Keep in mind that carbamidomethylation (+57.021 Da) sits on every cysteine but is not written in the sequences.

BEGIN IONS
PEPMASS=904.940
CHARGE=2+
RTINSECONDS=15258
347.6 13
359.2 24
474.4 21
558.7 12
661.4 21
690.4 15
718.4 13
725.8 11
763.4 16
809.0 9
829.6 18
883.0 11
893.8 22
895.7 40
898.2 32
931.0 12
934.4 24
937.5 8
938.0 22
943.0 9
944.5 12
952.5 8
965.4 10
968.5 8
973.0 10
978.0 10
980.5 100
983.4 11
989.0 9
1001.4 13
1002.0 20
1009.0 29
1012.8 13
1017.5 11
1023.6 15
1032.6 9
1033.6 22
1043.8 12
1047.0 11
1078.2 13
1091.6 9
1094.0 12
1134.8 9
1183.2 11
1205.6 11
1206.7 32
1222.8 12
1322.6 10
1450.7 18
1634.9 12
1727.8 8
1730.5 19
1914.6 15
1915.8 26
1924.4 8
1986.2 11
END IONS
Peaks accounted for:
359.2	y3+
718.4	y6+
829.6	b7+
895.7	prec-H2O++
944.5	b8+
980.5	y8+
1091.6	b9+
1206.7	y10+
1322.6	b11+
1450.7	b12+
1634.9	b14+
Candidate: VEMGWIIDFCAQALR - 0.99
Modified residues: only the fixed ones | Theoretical neutral mass: 1807.8749 Da | Bond coverage: 7 of 14 | Protein: Formate--tetrahydrofolate ligase (fhs, A0A975GHH4) | Neutral mass: 1807.865 Da

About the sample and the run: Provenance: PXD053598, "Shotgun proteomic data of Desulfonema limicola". The biological material was derived from Desulfonema limicola str. Jadebusen. The sample: strain: Jadebusen; material: cells; extract: whole-cell urea/thiourea lysate, tryptic in-solution digest (shotgun). Peptides were generated by digestion with trypsin. Instrument used: Bruker Daltonics amaZon series. The fragment scans are low resolution (about ±0.5 m/z).